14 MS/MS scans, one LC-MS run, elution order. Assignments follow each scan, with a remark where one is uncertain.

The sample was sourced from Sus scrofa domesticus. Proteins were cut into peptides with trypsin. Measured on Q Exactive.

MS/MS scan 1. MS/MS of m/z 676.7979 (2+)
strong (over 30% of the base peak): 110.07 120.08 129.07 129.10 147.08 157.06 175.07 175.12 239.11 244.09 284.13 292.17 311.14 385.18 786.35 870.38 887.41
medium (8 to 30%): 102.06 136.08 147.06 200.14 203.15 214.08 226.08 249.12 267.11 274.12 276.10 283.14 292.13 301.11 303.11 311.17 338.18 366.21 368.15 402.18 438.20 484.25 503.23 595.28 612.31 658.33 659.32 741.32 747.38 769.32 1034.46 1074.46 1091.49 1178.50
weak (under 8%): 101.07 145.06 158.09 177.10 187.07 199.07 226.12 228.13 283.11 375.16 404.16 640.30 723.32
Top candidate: SSSGFTC[+71.0371]QVTHQ (0.90)
From protein: Immunoglobulin lambda-like polypeptide 5 (LOC100523213, A0A4X1V1G5)
Interpreted peaks: imm(Q) at 101.07 | imm(H) at 110.07 | imm(F) at 120.08 | y_1-H2O at 129.07 | internal-SG at 145.06 | y_1 at 147.08 | b_2-H2O at 157.06 | b_2 at 175.07 | internal-QV-CO at 200.14 | internal-QV at 228.13 | internal-TH at 239.11 | b_3-H2O at 244.09 | internal-FT at 249.12 | y_2-NH3 at 267.11 | internal-SGF-H2O at 274.12 | internal-TC[+71.0371] at 276.10 | y_2 at 284.13 | internal-SGF at 292.13 | b_4-H2O at 301.11 | internal-C[+71.0371]Q at 303.11 | internal-VTH at 338.18 | y_3-NH3 at 368.15 | y_3 at 385.18 | internal-C[+71.0371]QV at 402.18 | internal-TC[+71.0371]Q at 404.16 | y_4 at 484.25 | internal-TC[+71.0371]QV at 503.23 | y_5-NH3 at 595.28 | y_5 at 612.31 | y_6-NH3 at 769.32 | y_6 at 786.35 | y_7-NH3 at 870.38 | y_7 at 887.41 | y_8 at 1034.46 | y_9-NH3 at 1074.46 | y_9 at 1091.49 | y_10 at 1178.50

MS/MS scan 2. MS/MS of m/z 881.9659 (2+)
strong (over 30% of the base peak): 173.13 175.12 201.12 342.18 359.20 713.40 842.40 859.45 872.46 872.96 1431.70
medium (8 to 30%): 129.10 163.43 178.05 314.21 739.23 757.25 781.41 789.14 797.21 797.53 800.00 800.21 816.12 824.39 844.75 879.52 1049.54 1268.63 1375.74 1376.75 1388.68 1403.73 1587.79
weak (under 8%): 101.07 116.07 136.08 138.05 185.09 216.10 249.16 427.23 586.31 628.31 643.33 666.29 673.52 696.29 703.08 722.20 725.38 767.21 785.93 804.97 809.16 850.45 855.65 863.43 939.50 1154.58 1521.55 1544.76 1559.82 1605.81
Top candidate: TVIYNTNSRPTGVPSR picked at isotope +1 (0.90)
Molecular formula: C75H124N24O25
Order not shown by the fragments: T1-V2, T6-R9, P10-V13, P14-S15
Interpreted peaks: imm(Y) at 136.08 | a_2 at 173.13 | y_1 at 175.12 | internal-PS at 185.09 | b_2 at 201.12 | internal-NT at 216.10 | b_3 at 314.21 | y_3-NH3 at 342.18 | y_3 at 359.20 | y_11++ at 586.31 | y_12++ at 643.33 | y_7 at 713.40 | y_14++ at 781.41 | precursor-H2O++ at 872.46 | precursor-NH3++ at 872.96 | y_9-NH3 at 939.50 | b_9 at 1049.54 | y_11-NH3 at 1154.58 | y_12-NH3 at 1268.63 | b_13 at 1403.73 | y_13-NH3 at 1431.70 | a_15 at 1559.82 | b_15 at 1587.79

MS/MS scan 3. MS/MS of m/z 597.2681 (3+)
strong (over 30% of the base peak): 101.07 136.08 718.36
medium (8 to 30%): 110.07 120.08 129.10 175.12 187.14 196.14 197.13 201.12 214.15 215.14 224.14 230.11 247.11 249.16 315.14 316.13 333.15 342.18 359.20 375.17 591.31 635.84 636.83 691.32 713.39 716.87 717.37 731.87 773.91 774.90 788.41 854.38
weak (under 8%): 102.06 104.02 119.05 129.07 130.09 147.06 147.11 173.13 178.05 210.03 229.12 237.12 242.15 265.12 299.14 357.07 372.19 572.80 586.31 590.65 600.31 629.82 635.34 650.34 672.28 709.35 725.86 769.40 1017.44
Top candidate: VEAEDAGVYYC[+71.0371]QQNK picked at isotope +2 (0.90)
Interpreted peaks: imm(Q) at 101.07 | imm(E) at 102.06 | y_1-H2O at 129.10 | y_1-NH3 at 130.09 | imm(Y) at 136.08 | y_1 at 147.11 | a_2 at 201.12 | b_2 at 229.12 | y_3-NH3 at 372.19 | b_7 at 672.28 | y_5 at 691.32 | y_6 at 854.38 | y_7 at 1017.44

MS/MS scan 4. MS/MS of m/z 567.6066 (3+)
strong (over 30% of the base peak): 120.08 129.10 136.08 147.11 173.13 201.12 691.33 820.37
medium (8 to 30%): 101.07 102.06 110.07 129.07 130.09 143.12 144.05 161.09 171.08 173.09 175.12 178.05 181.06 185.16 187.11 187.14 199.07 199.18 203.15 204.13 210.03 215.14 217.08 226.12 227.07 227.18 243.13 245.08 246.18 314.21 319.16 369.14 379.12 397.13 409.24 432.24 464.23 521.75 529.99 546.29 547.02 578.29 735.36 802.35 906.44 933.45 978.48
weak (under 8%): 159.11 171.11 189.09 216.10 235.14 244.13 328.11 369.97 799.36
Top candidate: EDTSLLDKM(+15.99)QDYVK (0.99)
Molecular formula: C72H117N17O28S
Order not shown by the fragments: E1-D2, T3-L5, M9-D11
Interpreted peaks: imm(Q) at 101.07 | a_1 at 102.06 | y_1-H2O at 129.10 | y_1-NH3 at 130.09 | imm(Y) at 136.08 | y_1 at 147.11 | a_2 at 217.08 | b_2-H2O at 227.07 | b_2 at 245.08 | y_2 at 246.18 | internal-SLL at 314.21 | b_3-H2O at 328.11 | y_3 at 409.24 | y_7++ at 464.23 | y_8++ at 521.75 | y_9-CH4SO++ at 546.29 | y_9++ at 578.29 | y_6 at 799.36 | y_8-CH4SO at 978.48

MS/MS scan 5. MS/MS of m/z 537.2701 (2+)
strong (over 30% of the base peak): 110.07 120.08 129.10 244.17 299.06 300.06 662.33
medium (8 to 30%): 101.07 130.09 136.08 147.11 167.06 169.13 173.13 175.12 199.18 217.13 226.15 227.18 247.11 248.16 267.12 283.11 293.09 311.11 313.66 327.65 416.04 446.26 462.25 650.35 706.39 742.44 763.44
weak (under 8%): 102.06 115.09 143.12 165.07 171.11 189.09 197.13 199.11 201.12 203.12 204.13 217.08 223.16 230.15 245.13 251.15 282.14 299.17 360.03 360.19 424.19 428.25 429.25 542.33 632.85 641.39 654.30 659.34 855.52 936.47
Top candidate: no confident match

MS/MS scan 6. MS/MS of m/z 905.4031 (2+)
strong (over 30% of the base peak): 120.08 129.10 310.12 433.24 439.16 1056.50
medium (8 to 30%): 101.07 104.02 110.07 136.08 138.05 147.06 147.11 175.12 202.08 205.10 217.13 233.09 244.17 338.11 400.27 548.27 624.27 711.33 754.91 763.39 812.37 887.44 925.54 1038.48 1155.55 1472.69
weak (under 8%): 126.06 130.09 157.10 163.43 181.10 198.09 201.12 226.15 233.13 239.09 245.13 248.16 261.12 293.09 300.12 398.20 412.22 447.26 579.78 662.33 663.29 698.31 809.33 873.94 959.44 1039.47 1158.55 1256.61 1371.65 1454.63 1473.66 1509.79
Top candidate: C[+71.0371]YTN[+0.9840]TVPFTYDGQTK (0.90)
From protein: Joining chain of multimeric IgA and IgM (JCHAIN, A0A8D0VP72)
Interpreted peaks: imm(Q) at 101.07 | imm(F) at 120.08 | y_1-H2O at 129.10 | y_1-NH3 at 130.09 | imm(Y) at 136.08 | a_1 at 147.06 | y_1 at 147.11 | internal-TV at 201.12 | internal-PF-CO at 217.13 | internal-PF at 245.13 | y_2 at 248.16 | a_2 at 310.12 | b_2 at 338.11 | y_4 at 433.24 | b_3 at 439.16 | y_5 at 548.27 | internal-PFTYD at 624.27 | y_6 at 711.33 | y_7 at 812.37 | y_8 at 959.44 | y_9-H2O at 1038.48 | y_9-NH3 at 1039.47 | y_9 at 1056.50 | y_10 at 1155.55 | y_11 at 1256.61 | y_12 at 1371.65 | y_13 at 1472.69

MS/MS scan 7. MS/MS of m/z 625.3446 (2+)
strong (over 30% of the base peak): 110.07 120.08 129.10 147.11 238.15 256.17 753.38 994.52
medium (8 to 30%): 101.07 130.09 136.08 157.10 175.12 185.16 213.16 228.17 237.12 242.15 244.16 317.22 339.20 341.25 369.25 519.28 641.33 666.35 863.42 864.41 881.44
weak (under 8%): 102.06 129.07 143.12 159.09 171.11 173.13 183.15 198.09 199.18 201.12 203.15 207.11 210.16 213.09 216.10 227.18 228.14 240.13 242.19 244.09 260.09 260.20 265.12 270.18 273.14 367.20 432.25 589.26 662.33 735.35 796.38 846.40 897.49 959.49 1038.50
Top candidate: K(+27.99)VLQSFSDGLK (0.70) / (+27.99)-KVLQSFSDGLK (0.20)
Same sequence; the site is what is uncertain.
Interpreted peaks (best match): imm(Q) at 101.07 | imm(F) at 120.08 | a_1 at 129.10 | y_1-NH3 at 130.09 | internal-GL-CO at 143.12 | y_1 at 147.11 | internal-GL at 171.11 | internal-VL-CO at 185.16 | internal-QS-H2O at 198.09 | internal-VL at 213.16 | internal-QS at 216.10 | a_2 at 228.17 | b_2-H2O at 238.15 | internal-LQ at 242.15 | y_2-H2O at 242.19 | b_2 at 256.17 | internal-SDG at 260.09 | y_2 at 260.20 | y_3 at 317.22 | a_3 at 341.25 | b_3 at 369.25 | y_4 at 432.25 | y_5 at 519.28 | y_6 at 666.35 | y_7 at 753.38 | y_8-H2O at 863.42 | y_8-NH3 at 864.41 | y_8 at 881.44 | y_9 at 994.52

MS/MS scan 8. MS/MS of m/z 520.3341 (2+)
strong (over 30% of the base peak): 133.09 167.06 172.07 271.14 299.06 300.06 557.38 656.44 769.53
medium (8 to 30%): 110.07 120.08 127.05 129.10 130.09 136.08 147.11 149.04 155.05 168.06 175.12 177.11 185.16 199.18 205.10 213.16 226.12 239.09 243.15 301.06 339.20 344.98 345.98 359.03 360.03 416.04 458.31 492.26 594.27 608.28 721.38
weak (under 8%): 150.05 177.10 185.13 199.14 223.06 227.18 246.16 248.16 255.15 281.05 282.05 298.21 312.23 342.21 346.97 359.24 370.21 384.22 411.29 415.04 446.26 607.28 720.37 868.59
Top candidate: GNVIVVVLAR (0.50) / GNVLVVVLAR (0.50)
Leucine and isoleucine cannot be told apart here.
Interpreted peaks (best match): b_2-NH3 at 155.05 | b_2 at 172.07 | y_1 at 175.12 | a_3 at 243.15 | y_2 at 246.16 | b_3 at 271.14 | internal-VVV at 298.21 | internal-VIV at 312.23 | y_3-NH3 at 342.21 | y_3 at 359.24 | b_4 at 384.22 | internal-VIVV at 411.29 | y_4 at 458.31 | y_5 at 557.38 | y_6 at 656.44 | y_7 at 769.53 | y_8 at 868.59

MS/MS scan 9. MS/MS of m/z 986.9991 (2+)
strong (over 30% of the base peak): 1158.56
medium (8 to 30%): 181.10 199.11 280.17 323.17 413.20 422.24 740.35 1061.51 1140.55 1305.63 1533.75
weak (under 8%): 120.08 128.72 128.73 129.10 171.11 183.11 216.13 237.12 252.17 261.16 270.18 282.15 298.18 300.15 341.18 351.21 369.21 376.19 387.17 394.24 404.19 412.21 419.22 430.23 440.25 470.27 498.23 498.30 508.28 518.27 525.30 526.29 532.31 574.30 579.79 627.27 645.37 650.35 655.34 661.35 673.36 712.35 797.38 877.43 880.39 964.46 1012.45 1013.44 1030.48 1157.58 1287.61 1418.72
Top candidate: AAPTVN(+0.98)LFPPSSEELGTNK (0.99)
Molecular formula: C87H137N21O31
Order not shown by the fragments: A1-T4, S12-E13, G16-T17, N18-K19
Interpreted peaks: imm(F) at 120.08 | y_1-H2O at 129.10 | internal-LG at 171.11 | internal-PT-H2O at 181.10 | internal-PT at 199.11 | y_2 at 261.16 | internal-PTV-H2O at 280.17 | internal-PPS at 282.15 | internal-PTV at 298.18 | internal-ELG at 300.15 | b_4-H2O at 323.17 | b_4 at 341.18 | internal-APTV at 369.21 | internal-N(+0.98)LF at 376.19 | internal-PTVN(+0.98) at 413.20 | y_4 at 419.22 | b_5-H2O at 422.24 | b_5 at 440.25 | internal-PTVN(+0.98)L at 526.29 | y_5 at 532.31 | y_11++ at 579.79 | internal-PPSSEE at 627.27 | b_7-H2O at 650.35 | y_6 at 661.35 | internal-PTVN(+0.98)LF at 673.36 | y_8 at 877.43 | y_9 at 964.46 | y_10 at 1061.51 | y_11-H2O at 1140.55 | y_11 at 1158.56 | y_12-H2O at 1287.61 | y_12 at 1305.63 | y_13 at 1418.72 | y_14 at 1533.75

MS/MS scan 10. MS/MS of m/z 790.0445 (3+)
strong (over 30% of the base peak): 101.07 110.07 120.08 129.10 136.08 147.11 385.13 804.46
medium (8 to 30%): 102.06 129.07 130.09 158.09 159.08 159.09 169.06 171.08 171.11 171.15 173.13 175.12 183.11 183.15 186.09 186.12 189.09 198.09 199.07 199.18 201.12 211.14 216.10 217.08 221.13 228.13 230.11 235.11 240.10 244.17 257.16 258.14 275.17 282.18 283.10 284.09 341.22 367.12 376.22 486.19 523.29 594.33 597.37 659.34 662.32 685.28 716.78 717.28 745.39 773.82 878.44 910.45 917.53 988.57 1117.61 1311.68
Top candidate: QGDTFSC[+71.0371]M[+15.9949]VGHEALPLAFTQK picked at isotope +1 (0.85)
Interpreted peaks: a_1 at 101.07 | imm(E) at 102.06 | imm(H) at 110.07 | imm(F) at 120.08 | y_1-H2O at 129.10 | y_1-NH3 at 130.09 | y_1 at 147.11 | a_2 at 158.09 | b_2-NH3 at 169.06 | internal-LP-CO at 183.15 | b_2 at 186.09 | internal-DT-CO at 189.09 | internal-DT-H2O at 199.07 | internal-LP at 211.14 | internal-DT at 217.08 | internal-TQ at 230.11 | internal-FS at 235.11 | y_2-H2O at 257.16 | y_2-NH3 at 258.14 | y_2 at 275.17 | internal-ALP at 282.18 | b_3-H2O at 283.10 | b_3-NH3 at 284.09 | y_3 at 376.22 | b_4-NH3 at 385.13 | y_4 at 523.29 | y_5 at 594.33 | b_13-H2O++ at 716.78 | b_13-NH3++ at 717.28 | b_14-NH3++ at 773.82 | y_7 at 804.46

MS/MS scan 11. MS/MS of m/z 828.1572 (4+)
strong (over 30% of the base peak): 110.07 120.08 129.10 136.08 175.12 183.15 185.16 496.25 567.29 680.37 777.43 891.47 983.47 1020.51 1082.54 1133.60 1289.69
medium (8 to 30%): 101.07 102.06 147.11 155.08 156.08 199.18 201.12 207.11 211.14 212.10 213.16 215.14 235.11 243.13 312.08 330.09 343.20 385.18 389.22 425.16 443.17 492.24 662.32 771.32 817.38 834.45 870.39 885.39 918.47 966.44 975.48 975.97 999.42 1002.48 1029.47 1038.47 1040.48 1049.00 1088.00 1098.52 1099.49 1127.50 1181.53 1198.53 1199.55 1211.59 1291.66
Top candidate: IVNNGHSFNVEFDSSQDKGVLEGGPLAGTYR picked at isotope +2 (0.99)
Molecular formula: C144H219N41O49
From protein: Carbonic anhydrase (CA2, A0A8D0JUY7)
Order not shown by the fragments: I1-V2, N3-N9, D13-K18, G28-Y30
Interpreted peaks: imm(Q) at 101.07 | imm(E) at 102.06 | imm(H) at 110.07 | imm(F) at 120.08 | imm(Y) at 136.08 | internal-GP at 155.08 | y_1 at 175.12 | internal-PL-CO at 183.15 | a_2 at 185.16 | internal-SF-CO at 207.11 | internal-PL at 211.14 | internal-GGP at 212.10 | b_2 at 213.16 | internal-LE-CO at 215.14 | internal-SF at 235.11 | internal-LE at 243.13 | internal-LAGT at 343.20 | internal-VNNG at 385.18 | y_7++ at 389.22 | b_9++ at 492.24 | y_4 at 496.25 | y_5 at 567.29 | y_6 at 680.37 | y_7 at 777.43 | y_8 at 834.45 | y_9 at 891.47 | b_9-NH3 at 966.44 | y_19++ at 975.48 | b_9 at 983.47 | y_10 at 1020.51 | b_19-H2O++ at 1029.47 | b_19++ at 1038.47 | b_10 at 1082.54 | b_20++ at 1088.00 | y_11 at 1133.60 | b_11 at 1211.59 | y_13 at 1289.69

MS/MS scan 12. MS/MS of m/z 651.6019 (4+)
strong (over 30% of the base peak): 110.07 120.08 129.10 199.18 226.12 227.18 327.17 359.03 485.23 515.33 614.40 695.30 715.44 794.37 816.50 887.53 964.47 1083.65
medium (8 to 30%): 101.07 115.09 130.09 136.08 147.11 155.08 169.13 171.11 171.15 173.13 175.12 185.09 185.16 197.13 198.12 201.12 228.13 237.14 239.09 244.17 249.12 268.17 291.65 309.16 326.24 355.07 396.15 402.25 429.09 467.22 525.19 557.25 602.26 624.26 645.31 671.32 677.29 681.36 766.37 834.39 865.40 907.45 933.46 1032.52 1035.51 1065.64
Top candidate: EEHEVAVLGAPQTSAPVATTVINIR picked at isotope +1 (0.98)
Molecular formula: C113H188N32O38
From protein: Interferon induced transmembrane protein 3 (IFITM3, A0A0B8RSR9)
Order not shown by the fragments: E1-E4, P11-A15, P16-V17, N23-I24
Interpreted peaks: imm(Q) at 101.07 | imm(H) at 110.07 | internal-PV-CO at 169.13 | internal-VA at 171.11 | internal-TV-CO at 173.13 | y_1 at 175.12 | internal-PV at 197.13 | internal-PQ-CO at 198.12 | internal-TV at 201.12 | internal-PQ at 226.12 | internal-IN at 228.13 | internal-APV at 268.17 | internal-PQT-H2O at 309.16 | internal-PQT at 327.17 | y_3 at 402.25 | internal-PQTSA at 485.23 | y_4 at 515.33 | b_4 at 525.19 | y_5 at 614.40 | b_5 at 624.26 | b_6-H2O at 677.29 | b_6 at 695.30 | y_6 at 715.44 | a_7 at 766.37 | b_7 at 794.37 | y_7 at 816.50 | y_8 at 887.53 | b_8 at 907.45 | b_9 at 964.47 | b_10 at 1035.51 | y_10-H2O at 1065.64 | y_10 at 1083.65

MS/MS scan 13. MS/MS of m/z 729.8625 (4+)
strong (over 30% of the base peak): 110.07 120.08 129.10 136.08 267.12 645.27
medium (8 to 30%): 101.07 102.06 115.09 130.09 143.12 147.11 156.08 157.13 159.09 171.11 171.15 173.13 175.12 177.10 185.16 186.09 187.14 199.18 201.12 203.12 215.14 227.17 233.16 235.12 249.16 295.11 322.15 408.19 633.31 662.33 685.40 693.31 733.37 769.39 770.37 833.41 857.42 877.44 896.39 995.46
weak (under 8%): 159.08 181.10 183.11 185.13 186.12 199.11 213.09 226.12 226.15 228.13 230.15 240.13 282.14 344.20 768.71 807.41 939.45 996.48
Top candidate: M(+15.99)FLGFPTTKTYFPHFNLSHGSDQVK picked at isotope +1 (0.90)
Molecular formula: C136H195N33O37S
Order not shown by the fragments: M1-F2, G4-F5, P6-F12, P13-L17, G20-V24
Interpreted peaks: imm(Q) at 101.07 | imm(H) at 110.07 | imm(F) at 120.08 | y_1-H2O at 129.10 | y_1-NH3 at 130.09 | imm(Y) at 136.08 | y_1 at 147.11 | a_2 at 267.12 | b_2 at 295.11 | b_3 at 408.19 | y_6 at 633.31 | y_13++ at 733.37 | y_20+++ at 768.71 | y_7 at 770.37 | y_8 at 857.42

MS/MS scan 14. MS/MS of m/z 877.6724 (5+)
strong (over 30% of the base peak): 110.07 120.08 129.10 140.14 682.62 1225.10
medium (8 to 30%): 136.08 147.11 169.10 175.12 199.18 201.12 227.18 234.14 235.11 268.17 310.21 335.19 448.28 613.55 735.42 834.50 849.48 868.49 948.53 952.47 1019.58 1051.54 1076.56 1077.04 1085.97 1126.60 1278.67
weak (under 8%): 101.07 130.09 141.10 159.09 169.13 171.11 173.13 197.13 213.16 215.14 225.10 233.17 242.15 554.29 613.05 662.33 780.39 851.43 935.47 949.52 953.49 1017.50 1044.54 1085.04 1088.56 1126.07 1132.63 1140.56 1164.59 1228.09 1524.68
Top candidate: LLSHC[+71.0371]LLVTLAAHHPDDFNPSVHASLDKFLANVSTVLTSK picked at isotope +2 (0.85)
Interpreted peaks: imm(H) at 110.07 | imm(F) at 120.08 | y_1-H2O at 129.10 | y_1-NH3 at 130.09 | y_1 at 147.11 | y_3-H2O++ at 159.09 | a_2 at 199.18 | b_2 at 227.18 | y_2 at 234.14 | y_3 at 335.19 | y_4 at 448.28 | y_7 at 735.42 | y_9 at 948.53 | y_10 at 1019.58 | b_19++ at 1085.04